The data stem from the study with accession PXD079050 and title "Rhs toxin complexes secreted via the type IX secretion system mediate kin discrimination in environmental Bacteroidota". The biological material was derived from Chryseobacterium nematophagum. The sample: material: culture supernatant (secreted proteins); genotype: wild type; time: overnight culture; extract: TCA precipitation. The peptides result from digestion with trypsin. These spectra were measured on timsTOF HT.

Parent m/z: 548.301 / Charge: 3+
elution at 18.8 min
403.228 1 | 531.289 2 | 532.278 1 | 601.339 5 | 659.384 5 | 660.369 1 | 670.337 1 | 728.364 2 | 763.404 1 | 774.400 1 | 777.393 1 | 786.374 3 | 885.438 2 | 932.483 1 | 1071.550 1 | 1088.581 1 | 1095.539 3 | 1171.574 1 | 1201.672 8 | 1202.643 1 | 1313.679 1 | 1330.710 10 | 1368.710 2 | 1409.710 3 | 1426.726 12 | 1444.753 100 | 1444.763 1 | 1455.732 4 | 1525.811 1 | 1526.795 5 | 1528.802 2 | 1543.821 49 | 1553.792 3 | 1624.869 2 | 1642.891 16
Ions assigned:
ion	m/z
y3	403.228
y4	531.289
y5	659.384
y8	932.483
y9	1088.581
y10	1201.672
y10²⁺	601.339
y11	1330.710
y12	1444.753
y13	1543.821
y9-NH3	1071.550
y11-NH3	1313.679
y12-H2O	1426.726
y13-H2O	1525.811
y13-NH3	1526.795
y13-H2O²⁺	763.404
parent	1642.891
Possible identities: {"VVNQ(deam)IRGTN(deam)KQEVR": "medium", "VVNQ(deam)IRGTNKQ(deam)EVR": "very low"}
From protein: T9SS C-terminal target domain-containing protein (D1632_04965, A0A3M7LFJ5)
Species: Chryseobacterium nematophagum
Measured neutral mass: 1641.881 Da